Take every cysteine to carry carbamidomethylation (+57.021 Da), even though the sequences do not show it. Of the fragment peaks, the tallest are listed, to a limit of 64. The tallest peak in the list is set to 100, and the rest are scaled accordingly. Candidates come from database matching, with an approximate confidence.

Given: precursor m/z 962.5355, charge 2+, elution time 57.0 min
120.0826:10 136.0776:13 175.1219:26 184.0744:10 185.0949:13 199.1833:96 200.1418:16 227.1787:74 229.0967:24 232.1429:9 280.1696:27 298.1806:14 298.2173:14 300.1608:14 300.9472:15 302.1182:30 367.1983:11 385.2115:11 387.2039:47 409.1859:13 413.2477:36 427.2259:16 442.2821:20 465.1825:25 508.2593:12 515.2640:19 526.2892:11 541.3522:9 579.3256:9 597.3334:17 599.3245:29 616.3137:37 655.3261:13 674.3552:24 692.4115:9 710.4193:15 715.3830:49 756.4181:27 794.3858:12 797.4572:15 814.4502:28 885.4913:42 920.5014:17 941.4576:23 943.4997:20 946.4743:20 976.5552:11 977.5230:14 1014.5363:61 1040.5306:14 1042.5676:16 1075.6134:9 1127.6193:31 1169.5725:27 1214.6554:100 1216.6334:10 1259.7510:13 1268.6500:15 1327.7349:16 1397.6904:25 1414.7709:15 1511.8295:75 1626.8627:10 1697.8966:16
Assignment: LIADPSISIEAVVTQPDR
Probability correct: 0.99
Other possibilities: none
Monoisotopic mass: 1923.0313 Da
Intensity explained: 63%
Cleavages seen: 15 of 17
Protein: Methionyl-tRNA formyltransferase (fmt, A0A1D2JXB8)
Residues: 20-37
Organism: Brochothrix thermosphacta
Stretches of unproven order: P16-D17
Ion assignments: y_1+ 175.1219 | PS internal 185.0949 | a_2+ 199.1833 | b_2+ 227.1787 | PSI-H2O internal 280.1696 | PSI internal 298.1806 | b_3+ 298.2173 | IAD internal 300.1608 | PSIS internal 385.2115 | y_3+ 387.2039 | b_4+ 413.2477 | y_4+ 515.2640 | b_6-H2O+ 579.3256 | b_6+ 597.3334 | y_5+ 616.3137 | b_7-H2O+ 692.4115 | b_7+ 710.4193 | y_6+ 715.3830 | y_14++ 756.4181 | b_8+ 797.4572 | y_7+ 814.4502 | y_8+ 885.4913 | y_9+ 1014.5363 | y_10+ 1127.6193 | y_11+ 1214.6554 | y_12+ 1327.7349 | y_13+ 1414.7709 | y_14+ 1511.8295 | y_15+ 1626.8627 | y_16+ 1697.8966

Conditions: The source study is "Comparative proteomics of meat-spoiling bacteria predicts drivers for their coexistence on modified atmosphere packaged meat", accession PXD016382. Recorded for this sample: material: bacterial cells; medium: meat simulation medium; time: exponential growth phase. Proteolytic enzyme: trypsin. The mass spectrometer used was Q Exactive HF-X, with HCD as the fragmentation method.